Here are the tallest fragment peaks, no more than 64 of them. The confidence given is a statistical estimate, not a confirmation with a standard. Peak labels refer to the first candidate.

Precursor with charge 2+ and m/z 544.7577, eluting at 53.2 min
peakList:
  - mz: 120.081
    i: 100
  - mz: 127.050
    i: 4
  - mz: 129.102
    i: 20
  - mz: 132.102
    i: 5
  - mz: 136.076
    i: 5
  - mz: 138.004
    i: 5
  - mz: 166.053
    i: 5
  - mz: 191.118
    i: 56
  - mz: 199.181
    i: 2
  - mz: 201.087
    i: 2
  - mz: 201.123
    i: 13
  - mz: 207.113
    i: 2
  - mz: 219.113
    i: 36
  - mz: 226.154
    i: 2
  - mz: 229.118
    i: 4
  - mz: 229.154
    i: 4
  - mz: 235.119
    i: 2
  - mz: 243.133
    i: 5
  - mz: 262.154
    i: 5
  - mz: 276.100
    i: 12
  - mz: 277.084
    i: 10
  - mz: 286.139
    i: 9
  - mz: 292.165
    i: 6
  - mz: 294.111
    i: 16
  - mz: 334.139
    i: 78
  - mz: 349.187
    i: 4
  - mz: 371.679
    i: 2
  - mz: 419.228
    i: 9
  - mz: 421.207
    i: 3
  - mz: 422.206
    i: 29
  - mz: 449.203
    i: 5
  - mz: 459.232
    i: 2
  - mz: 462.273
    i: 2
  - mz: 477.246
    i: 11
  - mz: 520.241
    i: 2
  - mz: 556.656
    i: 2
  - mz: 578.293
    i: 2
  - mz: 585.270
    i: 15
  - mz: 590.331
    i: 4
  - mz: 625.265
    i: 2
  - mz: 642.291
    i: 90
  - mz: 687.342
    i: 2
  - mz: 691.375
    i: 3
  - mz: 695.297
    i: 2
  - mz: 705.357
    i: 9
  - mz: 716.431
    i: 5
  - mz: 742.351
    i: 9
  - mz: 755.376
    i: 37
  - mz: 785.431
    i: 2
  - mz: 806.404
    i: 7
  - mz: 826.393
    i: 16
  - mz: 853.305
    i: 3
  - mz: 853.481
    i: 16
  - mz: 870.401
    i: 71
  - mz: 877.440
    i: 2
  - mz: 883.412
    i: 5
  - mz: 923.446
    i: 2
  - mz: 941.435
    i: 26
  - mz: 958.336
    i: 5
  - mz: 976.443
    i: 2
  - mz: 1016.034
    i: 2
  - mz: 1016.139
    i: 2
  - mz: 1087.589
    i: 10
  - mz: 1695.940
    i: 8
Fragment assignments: 120.081: imm F | 136.076: imm Y | 166.053: y1 | 191.118: a2 | 201.123: internal DL-CO | 219.113: b2 | 229.118: internal DL | 276.100: y2-H2O | 277.084: y2-NH3 | 286.139: internal DLG | 292.165: internal YK | 294.111: y2 | 334.139: b3 | 349.187: internal GYK | 422.206: y3 | 449.203: internal DLGY | 462.273: internal LGYK | 477.246: internal GYKQ | 578.293: y5-CH4SO | 585.270: y4 | 625.265: y5-NH3 | 642.291: y5 | 691.375: y6-CH4SO | 755.376: y6 | 806.404: y7-CH4SO | 870.401: y7 | 877.440: y8-CH4SO | 941.435: y8
Ranked matches:
#1 FADLGYKQM(ox) | 99%
Chemical formula: C49H73N11O15S; Mass error: +0.0 ppm; Cleavages seen: 8 of 8; Residues the ladder does not order: none

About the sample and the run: Source organism: Homo sapiens. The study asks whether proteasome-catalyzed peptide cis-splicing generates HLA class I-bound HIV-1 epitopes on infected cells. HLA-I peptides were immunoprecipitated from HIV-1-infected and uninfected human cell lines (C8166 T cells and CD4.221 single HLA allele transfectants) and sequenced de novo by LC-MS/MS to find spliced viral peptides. Recorded for this sample: strain: CD4.221 HLA-C*03:03 transfectant; material: B cell line cells; treatment: HIV-1 NL4-3 infection; extract: HLA class I-bound peptides (W6/32 immunoprecipitation). Protease: none. Instrument used: Orbitrap Fusion Lumos.